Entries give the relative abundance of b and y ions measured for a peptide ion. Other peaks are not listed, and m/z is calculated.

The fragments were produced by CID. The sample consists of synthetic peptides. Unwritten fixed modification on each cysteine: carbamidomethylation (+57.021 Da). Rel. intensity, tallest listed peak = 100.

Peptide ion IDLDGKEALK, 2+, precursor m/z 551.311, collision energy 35
```
• 229.118:14 [b2]
• 260.197:2 [y2]
• 294.689:1 [y5 2+]
• 321.676:1 [b6 2+]
• 323.200:7 [y6 2+]
• 331.234:6 [y3]
• 342.202:3 [b3]
• 380.714:4 [y7 2+]
• 386.198:1 [b7 2+]
• 421.716:1 [b8 2+]
• 437.256:100 [y8 2+]
• 457.229:7 [b4]
• 460.277:6 [y4]
• 478.258:1 [b9 2+]
• 494.769:53 [y9 2+]
• 514.251:1 [b5]
• 588.372:2 [y5]
• 642.346:2 [b6]
• 645.393:30 [y6]
• 760.420:36 [y7]
• 771.388:5 [b7]
• 842.425:6 [b8]
• 873.504:27 [y8]
• 955.509:14 [b9]
• 988.531:10 [y9]
```

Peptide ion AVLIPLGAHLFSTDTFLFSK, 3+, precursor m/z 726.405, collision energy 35
```
• 234.145:1 [y2]
• 247.652:1 [y4 2+]
• 284.197:45 [b3]
• 321.186:1 [y5 2+]
• 381.213:4 [y3]
• 397.281:47 [b4]
• 429.224:1 [y7 2+]
• 479.748:1 [y8 2+]
• 493.313:1 [b10 2+]
• 494.297:5 [y4]
• 494.334:5 [b5]
• 566.847:5 [b11 2+]
• 607.418:4 [b6]
• 610.364:4 [b12 2+]
• 641.366:6 [y5]
• 653.340:3 [y11 2+]
• 660.887:3 [b13 2+]
• 664.439:4 [b7]
• 718.401:5 [b14 2+]
• 721.869:1 [y12 2+]
• 735.476:1 [b8]
• 742.413:5 [y6]
• 757.388:3 [y13 2+]
• 768.925:2 [b15 2+]
• 785.899:11 [y14 2+]
• 842.459:11 [b16 2+]
• 857.440:5 [y7]
• 899.001:6 [b17 2+]
• 947.509:100 [y17 2+]
• 958.488:5 [y8]
• 972.535:20 [b18 2+]
• 985.619:4 [b10]
• 1016.051:5 [b19 2+]
• 1045.520:8 [y9]
• 1132.688:2 [b11]
• 1192.589:4 [y10]
• 1219.720:1 [b12]
• 1305.672:1 [y11]
• 1320.767:1 [b13]
• 1442.731:1 [y12]
• 1513.769:1 [y13]
• 1536.842:1 [b15]
• 1570.790:1 [y14]
```

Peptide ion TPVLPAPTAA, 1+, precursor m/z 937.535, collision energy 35
```
• 298.176:2 [b3]
• 359.193:34 [y4]
• 411.260:9 [b4]
• 430.230:2 [y5]
• 508.313:1 [b5]
• 527.282:100 [y6]
• 579.350:36 [b6]
• 640.366:30 [y7]
• 676.403:3 [b7]
• 739.435:2 [y8]
• 777.451:6 [b8]
• 836.488:1 [y9]
• 848.488:22 [b9]
```

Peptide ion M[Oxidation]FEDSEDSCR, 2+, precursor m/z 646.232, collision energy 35
```
• 295.111:38 [b2]
• 335.150:10 [y2]
• 377.145:1 [y6 2+]
• 422.182:37 [y3]
• 424.154:46 [b3]
• 434.659:1 [y7 2+]
• 499.180:3 [y8 2+]
• 537.209:44 [y4]
• 539.181:27 [b4]
• 572.714:5 [y9 2+]
• 626.213:12 [b5]
• 666.251:30 [y5]
• 753.283:54 [y6]
• 755.255:11 [b6]
• 868.310:100 [y7]
• 870.282:19 [b7]
• 957.314:4 [b8]
• 997.353:89 [y8]
• 1117.345:4 [b9]
• 1144.421:9 [y9]
```

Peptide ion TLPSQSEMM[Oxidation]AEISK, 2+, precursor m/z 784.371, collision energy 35
```
• 234.145:1 [y2]
• 312.192:1 [b3]
• 347.229:1 [y3]
• 399.224:1 [b4]
• 413.196:1 [y7 2+]
• 476.271:1 [y4]
• 521.233:1 [y9 2+]
• 527.282:1 [b5]
• 547.309:1 [y5]
• 585.263:1 [y10 2+]
• 614.314:1 [b6]
• 628.779:1 [y11 2+]
• 677.305:100 [y12 2+]
• 694.344:1 [y6]
• 733.847:1 [y13 2+]
• 743.357:1 [b7]
• 825.384:1 [y7]
• 874.398:1 [b8]
• 954.427:1 [y8]
• 1021.433:1 [b9]
• 1041.459:3 [y9]
• 1092.470:1 [b10]
• 1169.518:1 [y10]
• 1221.513:1 [b11]
• 1256.550:1 [y11]
• 1334.597:1 [b12]
• 1353.603:4 [y12]
• 1421.629:1 [b13]
```

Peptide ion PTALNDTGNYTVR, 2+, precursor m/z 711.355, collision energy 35
```
• 199.108:1 [b2]
• 270.145:12 [b3]
• 274.187:4 [y2]
• 355.185:12 [y6 2+]
• 375.235:14 [y3]
• 383.229:12 [b4]
• 405.709:1 [y7 2+]
• 463.222:1 [y8 2+]
• 497.272:7 [b5]
• 520.244:2 [y9 2+]
• 538.298:13 [y4]
• 576.786:5 [y10 2+]
• 612.299:29 [b6]
• 612.304:29 [y11 2+]
• 652.341:9 [y5]
• 662.828:4 [y12 2+]
• 770.368:1 [b8]
• 810.410:69 [y7]
• 884.411:3 [b9]
• 925.437:51 [y8]
• 1039.480:100 [y9]
• 1047.474:5 [b10]
• 1148.522:1 [b11]
• 1152.564:34 [y10]
• 1223.601:39 [y11]
• 1247.590:4 [b12]
• 1324.649:7 [y12]
```

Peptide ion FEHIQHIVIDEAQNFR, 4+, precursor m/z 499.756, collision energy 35
```
• 161.597:1 [y2 2+]
• 175.119:1 [y1]
• 207.592:1 [b3 2+]
• 218.619:1 [y3 2+]
• 264.134:1 [b4 2+]
• 277.118:1 [b2]
• 282.648:9 [y4 2+]
• 302.492:1 [b7 3+]
• 318.167:6 [y5 2+]
• 322.187:6 [y2]
• 328.164:1 [b5 2+]
• 373.210:1 [b9 3+]
• 411.552:2 [b10 3+]
• 414.177:1 [b3]
• 436.230:38 [y3]
• 440.201:1 [y7 2+]
• 453.235:2 [b7 2+]
• 454.566:11 [b11 3+]
• 490.588:15 [y12 3+]
• 520.932:13 [b13 3+]
• 527.261:1 [b4]
• 528.283:1 [y13 3+]
• 546.278:1 [y9 2+]
• 559.311:11 [b9 2+]
• 564.289:38 [y4]
• 573.969:1 [y14 3+]
• 607.969:2 [b15 3+]
• 616.825:12 [b10 2+]
• 616.983:12 [y15 3+]
• 635.326:2 [y5]
• 655.320:1 [b5]
• 681.346:100 [b11 2+]
• 716.865:38 [b12 2+]
• 735.378:1 [y12 2+]
• 764.369:1 [y6]
• 780.894:5 [b13 2+]
• 792.379:1 [b6]
• 837.915:1 [b14 2+]
• 860.450:1 [y14 2+]
• 879.396:1 [y7]
• 905.463:1 [b7]
• 992.480:1 [y8]
• 1004.531:1 [b8]
• 1091.548:1 [y9]
• 1117.615:1 [b9]
• 1232.642:1 [b10]
```

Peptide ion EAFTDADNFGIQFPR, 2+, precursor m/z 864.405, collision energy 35
```
• 272.172:24 [y2]
• 348.155:3 [b3]
• 419.240:74 [y3]
• 449.203:3 [b4]
• 547.275:100 [y9 2+]
• 547.299:100 [y4]
• 564.230:8 [b5]
• 582.793:1 [y10 2+]
• 635.267:9 [b6]
• 660.383:20 [y5]
• 690.831:12 [y12 2+]
• 717.404:83 [y6]
• 750.294:12 [b7]
• 764.365:42 [y13 2+]
• 864.337:1 [b8]
• 864.473:1 [y7]
• 978.516:28 [y8]
• 1011.405:26 [b9]
• 1068.427:6 [b10]
• 1093.542:36 [y9]
• 1164.580:51 [y10]
• 1181.511:32 [b11]
• 1279.607:21 [y11]
• 1309.570:34 [b12]
• 1380.654:13 [y12]
• 1456.638:27 [b13]
• 1527.723:1 [y13]
• 1553.691:1 [b14]
```

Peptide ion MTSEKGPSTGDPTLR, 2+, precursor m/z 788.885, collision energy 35
```
• 233.095:1 [b2]
• 288.203:1 [y2]
• 320.127:1 [b3]
• 366.173:1 [b7 2+]
• 380.203:1 [y7 2+]
• 389.251:1 [y3]
• 423.719:1 [y8 2+]
• 449.170:7 [b4]
• 460.213:1 [b9 2+]
• 472.246:1 [y9 2+]
• 486.303:100 [y4]
• 546.237:1 [b11 2+]
• 564.804:10 [y11 2+]
• 577.265:7 [b5]
• 601.330:1 [y5]
• 629.325:2 [y12 2+]
• 634.286:9 [b6]
• 645.288:1 [b13 2+]
• 658.352:6 [y6]
• 672.841:9 [y13 2+]
• 723.365:4 [y14 2+]
• 731.339:1 [b7]
• 759.400:4 [y7]
• 818.371:1 [b8]
• 846.432:2 [y8]
• 919.419:2 [b9]
• 943.484:24 [y9]
• 976.440:1 [b10]
• 1000.506:68 [y10]
• 1091.467:71 [b11]
• 1128.601:6 [y11]
• 1188.520:1 [b12]
• 1257.643:1 [y12]
• 1289.568:1 [b13]
• 1344.675:1 [y13]
• 1402.652:2 [b14]
• 1445.723:1 [y14]
```

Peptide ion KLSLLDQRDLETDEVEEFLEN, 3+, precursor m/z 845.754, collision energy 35
```
• 262.103:2 [y2]
• 278.197:1 [b5 2+]
• 329.218:1 [b3]
• 335.710:1 [b6 2+]
• 375.187:3 [y3]
• 399.740:1 [b7 2+]
• 442.302:1 [b4]
• 477.790:1 [b8 2+]
• 522.256:4 [y4]
• 535.304:1 [b9 2+]
• 555.386:1 [b5]
• 591.846:2 [b10 2+]
• 651.298:3 [y5]
• 656.367:7 [b11 2+]
• 670.413:4 [b6]
• 706.891:3 [b12 2+]
• 764.404:7 [b13 2+]
• 780.341:6 [y6]
• 798.472:2 [b7]
• 828.926:5 [b14 2+]
• 878.460:19 [b15 2+]
• 879.409:4 [y7]
• 933.424:3 [y15 2+]
• 942.981:11 [b16 2+]
• 954.573:1 [b8]
• 990.937:2 [y16 2+]
• 1007.502:27 [b17 2+]
• 1008.452:26 [y8]
• 1047.479:3 [y17 2+]
• 1069.600:2 [b9]
• 1081.037:71 [b18 2+]
• 1123.479:2 [y9]
• 1137.579:100 [b19 2+]
• 1147.537:7 [y19 2+]
• 1182.684:1 [b10]
• 1204.079:6 [y20 2+]
• 1224.527:1 [y10]
• 1311.727:1 [b11]
• 1353.569:1 [y11]
• 1412.774:1 [b12]
• 1466.653:1 [y12]
• 1527.801:1 [b13]
• 1581.680:1 [y13]
```

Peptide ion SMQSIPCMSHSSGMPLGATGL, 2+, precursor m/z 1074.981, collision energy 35
```
• 290.171:1 [y3]
• 347.138:1 [b3]
• 361.208:1 [y4]
• 418.230:2 [y5]
• 434.170:2 [b4]
• 547.254:5 [b5]
• 564.279:1 [y12 2+]
• 580.238:1 [b10 2+]
• 628.366:36 [y7]
• 644.307:1 [b6]
• 667.270:1 [b12 2+]
• 673.316:1 [y14 2+]
• 759.407:2 [y8]
• 761.301:1 [b14 2+]
• 801.857:6 [y16 2+]
• 804.338:1 [b7]
• 809.828:1 [b15 2+]
• 816.428:4 [y9]
• 858.399:2 [y17 2+]
• 866.370:2 [b16 2+]
• 894.880:2 [b17 2+]
• 901.915:1 [y18 2+]
• 903.460:3 [y10]
• 930.399:10 [b18 2+]
• 935.378:1 [b8]
• 965.945:4 [y19 2+]
• 980.923:10 [b19 2+]
• 990.492:2 [y11]
• 1009.434:7 [b20 2+]
• 1022.410:1 [b9]
• 1031.465:1 [y20 2+]
• 1127.551:2 [y12]
• 1159.469:2 [b10]
• 1214.583:4 [y13]
• 1246.501:1 [b11]
• 1333.533:5 [b12]
• 1345.624:2 [y14]
• 1390.555:3 [b13]
• 1505.655:1 [y15]
• 1521.595:55 [b14]
• 1602.707:100 [y16]
• 1618.648:1 [b15]
• 1715.791:2 [y17]
• 1731.732:9 [b16]
• 1788.754:1 [b17]
• 1802.823:2 [y18]
• 1859.791:1 [b18]
```